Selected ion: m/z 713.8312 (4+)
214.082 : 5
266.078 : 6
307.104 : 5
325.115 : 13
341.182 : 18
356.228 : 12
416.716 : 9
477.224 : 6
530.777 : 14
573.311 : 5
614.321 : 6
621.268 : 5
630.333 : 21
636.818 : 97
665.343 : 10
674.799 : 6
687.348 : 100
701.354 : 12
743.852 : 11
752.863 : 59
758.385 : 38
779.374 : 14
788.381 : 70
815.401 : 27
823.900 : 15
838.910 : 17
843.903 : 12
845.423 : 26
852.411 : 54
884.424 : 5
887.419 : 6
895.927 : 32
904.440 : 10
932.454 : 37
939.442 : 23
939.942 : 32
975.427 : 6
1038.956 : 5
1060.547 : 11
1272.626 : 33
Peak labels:
701.354 → y5
758.385 → y6
845.423 → y7
887.419 → b8-H2O
Best hit: SNFSDLLQQAEQLTADMDSGWELPR[Deamidated] (0.40)
Neutral mass: 2851.296 Da

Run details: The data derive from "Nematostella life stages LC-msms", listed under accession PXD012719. Source organism: Nematostella vectensis. The protease used was trypsin. Instrument: Q Exactive; fragmentation: HCD.